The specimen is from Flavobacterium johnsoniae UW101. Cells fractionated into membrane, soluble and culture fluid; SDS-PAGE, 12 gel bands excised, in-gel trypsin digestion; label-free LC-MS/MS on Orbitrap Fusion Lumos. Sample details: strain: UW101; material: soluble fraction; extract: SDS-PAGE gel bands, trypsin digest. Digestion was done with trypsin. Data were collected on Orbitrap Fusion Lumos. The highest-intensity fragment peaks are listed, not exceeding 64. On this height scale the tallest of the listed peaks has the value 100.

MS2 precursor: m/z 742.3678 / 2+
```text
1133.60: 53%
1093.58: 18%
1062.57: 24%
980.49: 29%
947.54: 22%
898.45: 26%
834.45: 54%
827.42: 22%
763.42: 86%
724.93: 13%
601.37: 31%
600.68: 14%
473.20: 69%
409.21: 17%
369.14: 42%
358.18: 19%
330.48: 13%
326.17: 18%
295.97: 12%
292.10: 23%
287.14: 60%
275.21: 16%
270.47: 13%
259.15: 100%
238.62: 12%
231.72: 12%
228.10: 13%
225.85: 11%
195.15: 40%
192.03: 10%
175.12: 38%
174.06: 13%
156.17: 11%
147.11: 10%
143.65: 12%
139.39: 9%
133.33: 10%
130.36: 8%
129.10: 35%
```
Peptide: (ac)-MIADIAPAHISM(ox)R, probability 75%; (ac)-MIADIAPAH(ox)ISMR, probability 5%
The fragments leave the site open.
Protein: 3-oxoacyl-[acyl-carrier-protein] synthase 2 (Fjoh_1138, A5FKU8)
Neutral mass: 1482.721 Da
Ions assigned (first sequence):
174.06: b1
175.12: y1
259.15: a2
287.14: b2
358.18: b3
473.20: b4
763.42: y7-CH4SO
827.42: y7
834.45: y8-CH4SO
898.45: y8
947.54: y9-CH4SO
1062.57: y10-CH4SO
1133.60: y11-CH4SO